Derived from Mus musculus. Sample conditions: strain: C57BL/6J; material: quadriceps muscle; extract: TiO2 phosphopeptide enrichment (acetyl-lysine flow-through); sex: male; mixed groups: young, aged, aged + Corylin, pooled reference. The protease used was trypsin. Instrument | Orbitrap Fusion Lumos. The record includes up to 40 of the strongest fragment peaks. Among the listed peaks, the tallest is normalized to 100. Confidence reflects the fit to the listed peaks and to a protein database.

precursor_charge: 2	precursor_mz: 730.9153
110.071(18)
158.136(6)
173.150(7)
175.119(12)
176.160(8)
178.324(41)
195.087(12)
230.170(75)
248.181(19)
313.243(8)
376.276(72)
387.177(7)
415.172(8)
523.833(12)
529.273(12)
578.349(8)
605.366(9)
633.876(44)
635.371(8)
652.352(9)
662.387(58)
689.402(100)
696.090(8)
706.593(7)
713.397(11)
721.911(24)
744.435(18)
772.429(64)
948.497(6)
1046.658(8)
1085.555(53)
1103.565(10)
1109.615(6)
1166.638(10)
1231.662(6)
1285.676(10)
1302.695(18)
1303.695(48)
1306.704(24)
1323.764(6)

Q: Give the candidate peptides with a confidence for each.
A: HGGYK[+229.1629]PTDK[+229.1629]
Match probability: 99%
Competing matches: none

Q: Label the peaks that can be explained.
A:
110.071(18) [immonium H]
158.136(6) [unassigned]
173.150(7) [unassigned]
175.119(12) [unassigned]
176.160(8) [unassigned]
178.324(41) [unassigned]
195.087(12) [b2]
230.170(75) [intact tag]
248.181(19) [unassigned]
313.243(8) [unassigned]
376.276(72) [y1]
387.177(7) [a4]
415.172(8) [b4]
523.833(12) [y5++]
529.273(12) [unassigned]
578.349(8) [internal-GYK[+229.1629]]
605.366(9) [y6++]
633.876(44) [y7++]
635.371(8) [internal-GGYK[+229.1629]]
652.352(9) [unassigned]
662.387(58) [y8++]
689.402(100) [y4]
696.090(8) [unassigned]
706.593(7) [unassigned]
713.397(11) [unassigned]
721.911(24) [precursor-H2O++]
744.435(18) [a5]
772.429(64) [b5]
948.497(6) [unassigned]
1046.658(8) [y5]
1085.555(53) [b8]
1103.565(10) [unassigned]
1109.615(6) [unassigned]
1166.638(10) [unassigned]
1231.662(6) [unassigned]
1285.676(10) [unassigned]
1302.695(18) [unassigned]
1303.695(48) [unassigned]
1306.704(24) [unassigned]
1323.764(6) [y8]

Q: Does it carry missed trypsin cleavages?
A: There are none.

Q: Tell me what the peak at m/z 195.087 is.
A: The ion observed at m/z 195.087 is b2. It represents the first 2 residues (HG), charge 1+.

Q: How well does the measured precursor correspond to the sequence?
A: Calc. m/z 730.9167, error -2.0 ppm.